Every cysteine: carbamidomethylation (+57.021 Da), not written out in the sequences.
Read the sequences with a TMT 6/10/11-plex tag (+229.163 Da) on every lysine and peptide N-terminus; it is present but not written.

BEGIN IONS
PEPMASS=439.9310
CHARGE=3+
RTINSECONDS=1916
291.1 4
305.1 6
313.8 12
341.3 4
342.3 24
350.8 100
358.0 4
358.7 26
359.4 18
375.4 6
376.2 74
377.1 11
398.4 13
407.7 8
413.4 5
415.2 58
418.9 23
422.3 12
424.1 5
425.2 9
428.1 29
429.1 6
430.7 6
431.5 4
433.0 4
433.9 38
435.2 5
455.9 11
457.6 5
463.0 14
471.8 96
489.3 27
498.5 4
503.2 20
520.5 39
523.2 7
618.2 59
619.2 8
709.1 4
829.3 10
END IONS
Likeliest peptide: TASEPNLK - 70%
Assignments: 376.2 [y1], 489.3 [y2], 350.8 [y4(2+)], 618.2 [b4], 471.8 [b7(2+)], 415.2 [y5(2+) or b6(2+)], 829.3 [b6 or y5], 433.9 [prec-18(3+)], 377.1 [y1 isotope], 619.2 [b4 isotope]

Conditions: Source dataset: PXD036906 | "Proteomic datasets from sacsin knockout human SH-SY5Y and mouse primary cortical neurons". The origin of the sample is Mus musculus. Digestion of the proteins employed trypsin. These are CID spectra. Fragments were measured at unit resolution, so match them within 0.5 m/z.